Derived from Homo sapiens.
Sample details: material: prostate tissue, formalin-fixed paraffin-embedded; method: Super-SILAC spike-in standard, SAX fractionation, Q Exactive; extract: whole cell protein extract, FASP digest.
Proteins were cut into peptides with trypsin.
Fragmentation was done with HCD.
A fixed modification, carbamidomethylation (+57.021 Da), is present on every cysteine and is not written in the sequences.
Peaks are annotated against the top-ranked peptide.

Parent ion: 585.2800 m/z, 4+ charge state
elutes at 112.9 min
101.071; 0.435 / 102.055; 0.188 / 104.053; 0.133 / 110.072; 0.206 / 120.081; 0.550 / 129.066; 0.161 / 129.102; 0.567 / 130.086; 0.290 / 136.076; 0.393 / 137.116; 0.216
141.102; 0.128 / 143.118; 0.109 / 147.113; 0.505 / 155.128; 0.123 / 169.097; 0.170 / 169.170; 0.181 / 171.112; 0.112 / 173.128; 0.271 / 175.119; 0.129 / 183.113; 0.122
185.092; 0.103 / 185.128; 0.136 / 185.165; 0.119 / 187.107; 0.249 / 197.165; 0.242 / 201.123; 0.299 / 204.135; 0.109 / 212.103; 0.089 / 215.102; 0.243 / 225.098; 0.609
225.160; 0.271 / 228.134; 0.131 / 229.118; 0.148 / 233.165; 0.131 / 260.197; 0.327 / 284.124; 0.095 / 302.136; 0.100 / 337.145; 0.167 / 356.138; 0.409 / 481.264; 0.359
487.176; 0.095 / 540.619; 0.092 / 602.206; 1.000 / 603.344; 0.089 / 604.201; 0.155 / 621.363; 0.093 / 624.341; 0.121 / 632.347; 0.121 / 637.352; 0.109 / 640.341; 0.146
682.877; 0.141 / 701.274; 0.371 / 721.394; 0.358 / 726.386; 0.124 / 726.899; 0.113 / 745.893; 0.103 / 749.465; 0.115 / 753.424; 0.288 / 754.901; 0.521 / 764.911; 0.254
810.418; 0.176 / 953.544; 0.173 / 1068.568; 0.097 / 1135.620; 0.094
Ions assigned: 602.206 [b5], 225.098 [b2], 129.102 [y1-H2O], 120.081 [Imm-F], 754.901 [y14(2+)], 147.113 [y1], 101.071 [Imm-Q], 356.138 [b3], 701.274 [b6], 260.197 [y2], 201.123 [int. VQ(+0.98)-CO], 130.086 [y1-NH3], 187.107 [int. DV-CO], 215.102 [int. DV], 110.072 [Imm-H], 810.418 [y15-H2O(2+)], 229.118 [int. VQ(+0.98)], 682.877 [y12(2+)], 185.128 [int. AI], 104.053 [Imm-M], 726.386 [y13(2+)], 632.347 [y11(2+)], 749.465 [y6], 745.893 [y14-H2O(2+)], 487.176 [b4], 1135.620 [y10], 621.363 [y5], 603.344 [y5-H2O]
Call: SHMMDVQ(+0.98)GSTQDSAIKDFVLK
Match confidence: moderate, 75%
Competing matches: SHMMDVQGSTQDSAIKDFVLK with an M+1 precursor [very weak, 25%]
Either deamidation, or the instrument picked a heavier isotope.
Protein's organism: Homo sapiens
Measured neutral mass: 2337.091 Da